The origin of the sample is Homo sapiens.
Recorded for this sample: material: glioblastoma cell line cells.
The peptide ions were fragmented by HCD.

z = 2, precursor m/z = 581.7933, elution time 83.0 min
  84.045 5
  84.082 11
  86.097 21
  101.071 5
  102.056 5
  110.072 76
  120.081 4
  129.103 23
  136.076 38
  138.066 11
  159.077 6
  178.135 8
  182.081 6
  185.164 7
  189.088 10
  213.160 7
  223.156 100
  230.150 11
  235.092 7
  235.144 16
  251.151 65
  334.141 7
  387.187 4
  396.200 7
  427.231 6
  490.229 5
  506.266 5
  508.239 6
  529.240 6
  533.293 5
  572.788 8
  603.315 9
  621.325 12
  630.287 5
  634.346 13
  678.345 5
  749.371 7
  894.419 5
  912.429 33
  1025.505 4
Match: HIYDTKLGTD
Match confidence: very high, 99%
Calculated monoisotopic mass: 1161.5666 Da; Mass error: +4.7 ppm; Intensity explained: 76%; Bond coverage: 6 of 9; Protein match: Calponin-2 (CNN2, Q99439); Position in protein: 229-238; Taxon: Homo sapiens; Neutral mass: 1161.572 Da
Peaks accounted for:
84.082	imm(K-17)
86.097	imm(L/I)
110.072	imm(H)
136.076	imm(Y)
159.077	internal-GT
223.156	a2
230.150	internal-TK
235.092	y2
251.151	b2
387.187	y4-18
396.200	b3-18
427.231	b7-18^2+
506.266	b9-18^2+
508.239	internal-YDTK
529.240	b4
533.293	y5
572.788	precursor-18^2+
630.287	b5
634.346	y6
749.371	y7
894.419	y8-18
912.429	y8
1025.505	y9